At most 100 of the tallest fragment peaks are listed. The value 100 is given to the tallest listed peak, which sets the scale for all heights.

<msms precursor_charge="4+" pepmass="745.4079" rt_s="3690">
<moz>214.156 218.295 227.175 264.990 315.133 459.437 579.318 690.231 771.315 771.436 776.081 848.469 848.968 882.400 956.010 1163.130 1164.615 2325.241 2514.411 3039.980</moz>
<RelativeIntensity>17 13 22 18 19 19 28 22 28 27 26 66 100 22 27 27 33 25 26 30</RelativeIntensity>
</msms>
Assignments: y5 579.318, y15²⁺ 848.469, y22 2325.241, y22²⁺ 1163.130, b2 227.175, int. DAQ 315.133, y15²⁺ 13C 848.968
Call: LLDAQLSTGGIVDPSKSHRVPLDVAYAR
ID confidence: 60%
Not ruled out: none in contention
Measured neutral mass: 2977.602 Da

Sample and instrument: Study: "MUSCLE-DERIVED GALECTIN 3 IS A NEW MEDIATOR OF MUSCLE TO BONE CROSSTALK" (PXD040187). Sample from Mus musculus. Proteolysis was carried out with trypsin. The instrument used was Q Exactive.